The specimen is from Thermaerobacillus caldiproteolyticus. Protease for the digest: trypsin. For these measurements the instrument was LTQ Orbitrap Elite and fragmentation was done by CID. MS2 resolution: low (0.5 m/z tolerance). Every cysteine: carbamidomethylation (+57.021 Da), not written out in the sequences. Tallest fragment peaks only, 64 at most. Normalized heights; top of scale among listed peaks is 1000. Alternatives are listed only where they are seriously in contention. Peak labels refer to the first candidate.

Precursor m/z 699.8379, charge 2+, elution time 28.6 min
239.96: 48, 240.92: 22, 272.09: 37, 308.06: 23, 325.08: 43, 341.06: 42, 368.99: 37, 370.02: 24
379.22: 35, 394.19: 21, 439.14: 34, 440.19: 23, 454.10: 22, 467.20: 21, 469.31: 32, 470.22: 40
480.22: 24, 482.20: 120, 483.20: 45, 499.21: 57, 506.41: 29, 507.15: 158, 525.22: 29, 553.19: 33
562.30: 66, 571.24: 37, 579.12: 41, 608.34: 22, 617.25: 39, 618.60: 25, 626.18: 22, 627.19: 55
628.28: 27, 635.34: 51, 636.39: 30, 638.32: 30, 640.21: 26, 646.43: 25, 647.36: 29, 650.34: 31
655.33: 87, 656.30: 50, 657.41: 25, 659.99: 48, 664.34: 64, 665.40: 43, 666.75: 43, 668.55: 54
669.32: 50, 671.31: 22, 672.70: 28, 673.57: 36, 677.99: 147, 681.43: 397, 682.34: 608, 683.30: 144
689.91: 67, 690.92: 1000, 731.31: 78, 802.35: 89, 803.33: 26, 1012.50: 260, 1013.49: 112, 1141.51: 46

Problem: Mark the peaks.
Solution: y3 +TMK = 379.22; y4 +T = 480.22; y5 +H = 617.25; y6 +N = 731.31; y7 +A = 802.35; y9 +PL = 1012.50; y9++ = 507.15; y10 +E = 1141.51; y10++ = 571.24; b4-NH3 = 467.20; b6-H2O = 650.34; parent-H2O++ = 690.92; y7 isotope = 803.33; y9 isotope = 1013.49

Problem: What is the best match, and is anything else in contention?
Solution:
1) EQEPLANHTTMK (firm)

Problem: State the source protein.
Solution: UDP-N-acetylenolpyruvoylglucosamine reductase (murB, A0A7V9Z4T2), residues 18 to 29.

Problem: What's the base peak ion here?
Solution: The peak at m/z 690.92 is parent-H2O++: the whole peptide after loss of water.

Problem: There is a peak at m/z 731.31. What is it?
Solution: The peak at m/z 731.31 belongs to y6, i.e. the last 6 residues (NHTTMK), charge 1+.

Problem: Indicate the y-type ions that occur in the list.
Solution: y3, y4, y5, y6, y7, y9 and y10.